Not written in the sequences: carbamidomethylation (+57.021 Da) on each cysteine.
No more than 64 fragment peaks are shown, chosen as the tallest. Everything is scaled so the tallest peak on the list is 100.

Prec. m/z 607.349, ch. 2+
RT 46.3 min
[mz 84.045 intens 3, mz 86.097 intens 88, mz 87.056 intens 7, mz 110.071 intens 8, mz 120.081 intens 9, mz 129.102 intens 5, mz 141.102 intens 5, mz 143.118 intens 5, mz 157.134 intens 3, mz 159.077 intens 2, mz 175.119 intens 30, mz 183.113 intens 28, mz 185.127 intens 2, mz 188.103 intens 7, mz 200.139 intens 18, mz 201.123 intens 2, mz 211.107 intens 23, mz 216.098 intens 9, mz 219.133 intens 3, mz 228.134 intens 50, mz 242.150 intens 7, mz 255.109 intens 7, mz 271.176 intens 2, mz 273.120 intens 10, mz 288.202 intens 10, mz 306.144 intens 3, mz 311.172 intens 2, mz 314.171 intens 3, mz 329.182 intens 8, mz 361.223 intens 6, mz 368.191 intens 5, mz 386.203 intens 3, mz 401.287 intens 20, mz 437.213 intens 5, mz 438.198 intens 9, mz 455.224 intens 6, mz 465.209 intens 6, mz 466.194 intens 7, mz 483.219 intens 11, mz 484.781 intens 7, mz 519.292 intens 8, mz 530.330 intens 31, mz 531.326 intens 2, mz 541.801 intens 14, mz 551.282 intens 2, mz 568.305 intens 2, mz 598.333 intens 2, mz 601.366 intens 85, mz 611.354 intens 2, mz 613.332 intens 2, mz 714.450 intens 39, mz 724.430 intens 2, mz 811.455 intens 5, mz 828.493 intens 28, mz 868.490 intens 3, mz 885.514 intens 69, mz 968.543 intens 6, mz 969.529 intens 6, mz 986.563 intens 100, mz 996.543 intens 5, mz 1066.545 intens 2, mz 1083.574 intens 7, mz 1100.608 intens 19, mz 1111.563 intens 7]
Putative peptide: LNTGNLAELIR [99%]
Share of listed intensity explained: 83%; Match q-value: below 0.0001; Source protein: Transaldolase (tal, A0A9R0NVB3); Species: Amycolatopsis mediterranei; Observed mass: 1212.683 Da; Residues whose order the peaks leave open: none
Fragment ions:
[mz 84.045 intens 3 (Imm-E-H2O), mz 86.097 intens 88 (Imm-L/I), mz 87.056 intens 7 (Imm-N), mz 110.071 intens 8 (?), mz 120.081 intens 9 (?), mz 129.102 intens 5 (?), mz 141.102 intens 5 (?), mz 143.118 intens 5 (?), mz 157.134 intens 3 (internal LA-CO), mz 159.077 intens 2 (internal TG), mz 175.119 intens 30 (y1), mz 183.113 intens 28 (?), mz 185.127 intens 2 (internal LA), mz 188.103 intens 7 (internal NT-CO), mz 200.139 intens 18 (a2), mz 201.123 intens 2 (?), mz 211.107 intens 23 (b2-NH3), mz 216.098 intens 9 (internal NT), mz 219.133 intens 3 (?), mz 228.134 intens 50 (b2), mz 242.150 intens 7 (?), mz 255.109 intens 7 (internal NTG-H2O), mz 271.176 intens 2 (y2-NH3), mz 273.120 intens 10 (internal NTG), mz 288.202 intens 10 (y2), mz 306.144 intens 3 (?), mz 311.172 intens 2 (b3-H2O), mz 314.171 intens 3 (internal LAE), mz 329.182 intens 8 (b3), mz 361.223 intens 6 (?), mz 368.191 intens 5 (b4-H2O), mz 386.203 intens 3 (b4), mz 401.287 intens 20 (y3), mz 437.213 intens 5 (?), mz 438.198 intens 9 (?), mz 455.224 intens 6 (?), mz 465.209 intens 6 (?), mz 466.194 intens 7 (?), mz 483.219 intens 11 (b5-NH3), mz 484.781 intens 7 (y9-H2O^2), mz 519.292 intens 8 (?), mz 530.330 intens 31 (y4), mz 531.326 intens 2 (?), mz 541.801 intens 14 (y10-H2O^2), mz 551.282 intens 2 (?), mz 568.305 intens 2 (?), mz 598.333 intens 2 (?), mz 601.366 intens 85 (y5), mz 611.354 intens 2 (?), mz 613.332 intens 2 (b6), mz 714.450 intens 39 (y6), mz 724.430 intens 2 (?), mz 811.455 intens 5 (?), mz 828.493 intens 28 (y7), mz 868.490 intens 3 (y8-NH3), mz 885.514 intens 69 (y8), mz 968.543 intens 6 (y9-H2O), mz 969.529 intens 6 (y9-NH3), mz 986.563 intens 100 (y9), mz 996.543 intens 5 (?), mz 1066.545 intens 2 (?), mz 1083.574 intens 7 (y10-NH3), mz 1100.608 intens 19 (y10), mz 1111.563 intens 7 (?)]

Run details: Taxon: Amycolatopsis mediterranei S699. Conditions of this sample: material: cells. Proteolysis was carried out with trypsin. Data acquired on Q Exactive.